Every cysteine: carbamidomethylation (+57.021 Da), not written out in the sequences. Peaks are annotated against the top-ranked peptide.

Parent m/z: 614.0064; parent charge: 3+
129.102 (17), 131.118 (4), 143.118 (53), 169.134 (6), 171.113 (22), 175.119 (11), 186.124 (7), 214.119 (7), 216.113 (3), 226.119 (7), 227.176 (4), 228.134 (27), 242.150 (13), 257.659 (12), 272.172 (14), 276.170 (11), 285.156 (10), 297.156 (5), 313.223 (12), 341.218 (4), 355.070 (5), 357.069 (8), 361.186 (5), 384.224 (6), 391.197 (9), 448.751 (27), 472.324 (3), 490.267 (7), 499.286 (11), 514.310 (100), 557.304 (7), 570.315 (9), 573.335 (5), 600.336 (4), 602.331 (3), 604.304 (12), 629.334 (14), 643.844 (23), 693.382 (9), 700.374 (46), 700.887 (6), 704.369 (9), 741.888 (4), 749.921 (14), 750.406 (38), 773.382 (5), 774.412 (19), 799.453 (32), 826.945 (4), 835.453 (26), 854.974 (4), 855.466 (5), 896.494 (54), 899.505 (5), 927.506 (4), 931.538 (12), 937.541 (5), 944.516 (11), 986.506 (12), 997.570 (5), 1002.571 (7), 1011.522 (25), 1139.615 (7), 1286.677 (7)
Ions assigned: 175.12 y1; 514.31 y4; 257.66 y4(2+); 629.33 y5; 700.37 y6; 896.49 y8; 448.75 y8(2+); 1011.52 y9; 1139.62 y10; 570.32 y10(2+); 1286.68 y11; 643.84 y11(2+); 693.38 y12(2+); 750.41 y13(2+); 835.45 y15(2+); 557.30 y15(3+); 171.11 b2; 228.13 b3; 341.22 b4; 944.52 b9; 741.89 y13-NH3(2+); 826.95 y15-NH3(2+); 143.12 a2; 313.22 a4; 186.12 NV-CO internal; 214.12 NV internal; 276.17 FK internal; 285.16 GIN internal; 361.19 NVF internal; 384.22 GINV internal; 391.20 FKD internal; 490.27 VFKD internal
Top hit: GLGINVFKDPVADPNKR (confidence 99%)
Calculated monoisotopic mass: 1839.0003 Da | Explained intensity: 70% | Backbone bonds with an ion: 12 of 16 | Measured neutral mass: 1838.997 Da | Residues whose order the peaks leave open: G1-L2, P10-V11, P14-K16

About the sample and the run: The specimen is from Homo sapiens. Sample conditions: run type: fraction series; strain: MHCC97H; material: cells; health: hepatocellular carcinoma; method: Q Exactive, data-dependent LC-MS/MS; fraction: fraction 12. The technique used to fragment the peptides was HCD.